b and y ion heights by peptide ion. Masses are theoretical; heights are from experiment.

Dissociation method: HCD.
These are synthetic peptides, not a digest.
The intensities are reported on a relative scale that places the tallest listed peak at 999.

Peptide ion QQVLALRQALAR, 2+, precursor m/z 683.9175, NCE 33
175.119 999 y(1)
246.156 119 y(2)
257.124 445 b(2)
356.193 227 b(3)
359.240 80 y(3)
430.277 97 y(4)
449.783 37 y(8)^2
469.277 86 b(4)
469.283 86 b(8)^2
506.325 75 y(9)^2
540.314 85 b(5)
555.859 40 y(10)^2
558.336 248 y(5)
619.888 41 y(11)^2
653.398 39 b(6)
809.499 32 b(7)
827.521 24 y(7)
898.558 42 y(8)
1008.595 30 b(9)
1011.642 67 y(9)
1110.711 33 y(10)
1121.679 124 b(10)
1192.716 414 b(11)

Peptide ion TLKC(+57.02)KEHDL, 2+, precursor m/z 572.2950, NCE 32
215.139 236 b(2)
384.188 176 y(3)
465.229 999 y(7)^2
503.265 145 b(4)
506.748 283 b(8)^2
521.771 228 y(8)^2
641.325 168 y(5)
801.356 619 y(6)
929.451 912 y(7)

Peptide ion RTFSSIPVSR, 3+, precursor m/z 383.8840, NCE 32
175.119 455 y(1)
229.640 236 y(4)^2
258.156 47 b(2)
262.151 150 y(2)
361.219 302 y(3)
405.224 37 b(3)
458.272 999 y(4)
492.257 81 b(4)
579.289 618 b(5)
692.373 51 b(6)